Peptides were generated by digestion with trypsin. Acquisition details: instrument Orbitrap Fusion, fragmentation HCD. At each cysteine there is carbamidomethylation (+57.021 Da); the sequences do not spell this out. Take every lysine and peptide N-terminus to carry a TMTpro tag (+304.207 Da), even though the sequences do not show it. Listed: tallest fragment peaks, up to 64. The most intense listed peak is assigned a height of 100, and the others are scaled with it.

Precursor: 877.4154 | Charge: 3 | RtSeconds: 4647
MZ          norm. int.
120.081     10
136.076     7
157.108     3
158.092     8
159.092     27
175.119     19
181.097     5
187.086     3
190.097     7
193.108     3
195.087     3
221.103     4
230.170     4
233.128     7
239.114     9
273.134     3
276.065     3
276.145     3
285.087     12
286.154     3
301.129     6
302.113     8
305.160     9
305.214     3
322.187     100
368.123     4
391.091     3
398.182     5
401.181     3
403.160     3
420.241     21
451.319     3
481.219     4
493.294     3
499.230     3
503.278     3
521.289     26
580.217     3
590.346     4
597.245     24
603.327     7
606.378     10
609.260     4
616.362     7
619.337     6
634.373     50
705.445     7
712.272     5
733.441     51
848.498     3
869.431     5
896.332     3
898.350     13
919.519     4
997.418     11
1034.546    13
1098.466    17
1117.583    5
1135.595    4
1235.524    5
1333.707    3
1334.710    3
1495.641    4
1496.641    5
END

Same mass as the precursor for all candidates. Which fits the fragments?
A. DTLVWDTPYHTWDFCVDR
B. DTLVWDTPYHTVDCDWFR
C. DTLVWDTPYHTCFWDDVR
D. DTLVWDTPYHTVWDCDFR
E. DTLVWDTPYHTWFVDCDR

DTLVWDTPYHTVWDCDFR, listed as D.

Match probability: 99%
Assignments: 120.081 [imm(F)], 136.076 [imm(Y)], 157.108 [y1-H2O], 158.092 [y1-NH3], 159.092 [imm(W)], 175.119 [y1], 221.103 [int. HT-H2O], 239.114 [int. HT], 273.134 [int. YH-CO], 276.065 [int. DC], 286.154 [int. VW], 301.129 [int. YH], 302.113 [int. WD], 305.160 [y2-NH3], 305.214 [tag ion], 322.187 [y2], 391.091 [int. DCD], 398.182 [int. PYH], 401.181 [int. VWD], 403.160 [int. WDT], 420.241 [b1], 493.294 [a2], 499.230 [int. TPYH], 503.278 [b2-H2O], 521.289 [b2], 580.217 [y4-NH3], 597.245 [y4], 606.378 [a3], 609.260 [y9-H2O++], 616.362 [b3-H2O], 634.373 [b3], 705.445 [a4], 712.272 [y5], 733.441 [b4], 898.350 [y6], 919.519 [b5], 997.418 [y7], 1034.546 [b6], 1098.466 [y8], 1117.583 [b7-H2O], 1135.595 [b7], 1235.524 [y9], 1495.641 [y11], 1496.641 [y11 13C]